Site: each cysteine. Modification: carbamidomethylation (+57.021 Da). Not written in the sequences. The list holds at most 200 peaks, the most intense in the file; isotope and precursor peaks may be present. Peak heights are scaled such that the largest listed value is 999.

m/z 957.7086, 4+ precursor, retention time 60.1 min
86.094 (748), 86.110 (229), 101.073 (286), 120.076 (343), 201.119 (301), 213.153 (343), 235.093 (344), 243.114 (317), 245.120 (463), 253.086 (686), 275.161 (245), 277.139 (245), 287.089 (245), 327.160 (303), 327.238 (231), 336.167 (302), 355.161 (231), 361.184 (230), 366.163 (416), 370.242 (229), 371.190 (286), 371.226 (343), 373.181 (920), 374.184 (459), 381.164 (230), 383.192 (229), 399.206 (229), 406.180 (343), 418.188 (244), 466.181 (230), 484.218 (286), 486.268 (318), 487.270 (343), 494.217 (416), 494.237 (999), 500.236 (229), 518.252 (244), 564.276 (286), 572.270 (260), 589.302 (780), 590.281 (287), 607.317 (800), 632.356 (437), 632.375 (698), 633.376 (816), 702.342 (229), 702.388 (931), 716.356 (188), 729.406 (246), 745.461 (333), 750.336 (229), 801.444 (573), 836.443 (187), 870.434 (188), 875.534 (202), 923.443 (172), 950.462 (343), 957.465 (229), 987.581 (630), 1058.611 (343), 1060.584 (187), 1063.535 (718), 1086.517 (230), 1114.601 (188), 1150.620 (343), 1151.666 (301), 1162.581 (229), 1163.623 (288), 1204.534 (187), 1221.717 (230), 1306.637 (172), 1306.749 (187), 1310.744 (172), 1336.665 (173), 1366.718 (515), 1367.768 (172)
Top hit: DHLGALIDDLVGSYTNNKEDEYFCGSIVIAENQK, 60%
What each peak is: 86.09 is immonium L/I, 494.24 is b5, 500.24 is y4-H2O, 518.25 is y4, 572.27 is y5-NH3, 589.30 is y5, 607.32 is b6, 702.39 is y6, 801.44 is y7, 950.46 is b9, 1063.54 is b10, 1306.64 is b13

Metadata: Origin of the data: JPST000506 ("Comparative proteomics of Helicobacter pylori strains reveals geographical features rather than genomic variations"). Sample conditions: organism: Helicobacter pylori. Proteins were proteolysed with trypsin.